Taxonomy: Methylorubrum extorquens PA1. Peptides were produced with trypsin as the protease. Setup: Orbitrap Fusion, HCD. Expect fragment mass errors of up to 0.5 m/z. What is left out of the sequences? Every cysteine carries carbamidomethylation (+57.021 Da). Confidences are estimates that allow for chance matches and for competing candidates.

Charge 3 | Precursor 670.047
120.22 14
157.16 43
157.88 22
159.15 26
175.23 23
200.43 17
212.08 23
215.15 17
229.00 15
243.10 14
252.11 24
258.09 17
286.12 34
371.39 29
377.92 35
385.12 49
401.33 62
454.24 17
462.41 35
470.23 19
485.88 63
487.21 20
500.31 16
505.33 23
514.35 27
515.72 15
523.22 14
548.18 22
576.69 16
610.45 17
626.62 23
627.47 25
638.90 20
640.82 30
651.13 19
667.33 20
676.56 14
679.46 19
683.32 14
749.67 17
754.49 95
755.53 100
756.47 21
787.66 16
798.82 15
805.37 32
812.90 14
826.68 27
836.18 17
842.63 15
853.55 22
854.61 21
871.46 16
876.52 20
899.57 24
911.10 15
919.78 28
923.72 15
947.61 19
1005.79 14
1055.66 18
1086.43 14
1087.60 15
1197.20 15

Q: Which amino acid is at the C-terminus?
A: The residue is arginine (R).

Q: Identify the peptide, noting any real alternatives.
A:
  IGDIVEVKVEVAELIPER: 0.99

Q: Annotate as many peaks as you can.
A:
- y1-18, 157.16
- y1, 175.23
- b3, 286.12
- y3, 401.33
- y4, 514.35
- y5-17, 610.45
- y5 or b6, 627.47
- y14^2+, 805.37
- y16^2+, 919.78
- y9, 1055.66